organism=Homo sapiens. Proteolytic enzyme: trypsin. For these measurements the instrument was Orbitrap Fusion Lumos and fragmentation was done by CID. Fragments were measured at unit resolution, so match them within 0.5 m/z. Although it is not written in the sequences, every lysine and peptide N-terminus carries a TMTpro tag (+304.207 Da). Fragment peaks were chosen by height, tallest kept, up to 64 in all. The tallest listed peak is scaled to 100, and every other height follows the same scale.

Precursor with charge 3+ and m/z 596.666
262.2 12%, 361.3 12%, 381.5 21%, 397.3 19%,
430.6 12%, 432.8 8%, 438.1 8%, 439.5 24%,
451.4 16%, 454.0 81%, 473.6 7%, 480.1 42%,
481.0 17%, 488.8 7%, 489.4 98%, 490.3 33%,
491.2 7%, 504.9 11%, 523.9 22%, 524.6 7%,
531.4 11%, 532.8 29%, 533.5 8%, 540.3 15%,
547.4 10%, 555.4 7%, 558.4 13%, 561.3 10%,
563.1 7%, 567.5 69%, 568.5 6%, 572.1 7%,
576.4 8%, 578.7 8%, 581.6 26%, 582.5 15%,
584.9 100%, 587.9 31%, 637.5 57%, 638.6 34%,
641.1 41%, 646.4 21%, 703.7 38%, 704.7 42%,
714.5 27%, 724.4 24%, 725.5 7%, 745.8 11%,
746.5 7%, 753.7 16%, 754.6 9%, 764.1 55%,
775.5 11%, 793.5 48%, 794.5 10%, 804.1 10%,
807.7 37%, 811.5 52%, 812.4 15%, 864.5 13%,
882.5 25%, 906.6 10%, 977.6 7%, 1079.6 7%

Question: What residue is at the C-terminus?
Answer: Arginine (R).

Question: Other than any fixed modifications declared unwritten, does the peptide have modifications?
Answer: No.

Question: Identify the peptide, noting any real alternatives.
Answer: VLEFLASSFEVSR
Confidence: 0.99

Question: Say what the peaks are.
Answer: 262.2: y(2), 361.3: y(3), 397.3: y(7)-H2O^2 or b(4)^2, 432.8: y(8)-H2O^2, 489.4: a(2) or b(6)^2, 490.3: y(4), 491.2: y(4) M+1, 523.9: b(7)-H2O^2, 532.8: b(7)^2, 567.5: b(8)-H2O^2, 572.1: y(10)^2, 576.4: b(8)^2, 637.5: y(5), 641.1: b(9)-H2O^2, 646.4: b(3), 714.5: b(10)^2, 724.4: y(6), 725.5: y(6) M+1, 764.1: b(11)^2, 775.5: b(4)-H2O, 793.5: b(4), 794.5: b(4) M+1, 807.7: b(12)^2, 811.5: y(7), 812.4: y(7) M+1, 864.5: y(8)-H2O, 882.5: y(8), 906.6: b(5)

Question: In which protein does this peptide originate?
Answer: Periodic tryptophan protein 2 homolog (PWP2, Q15269), residues 802 to 814.

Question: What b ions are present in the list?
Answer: b3, b4, b5, b7, b8, b10, b11 and b12.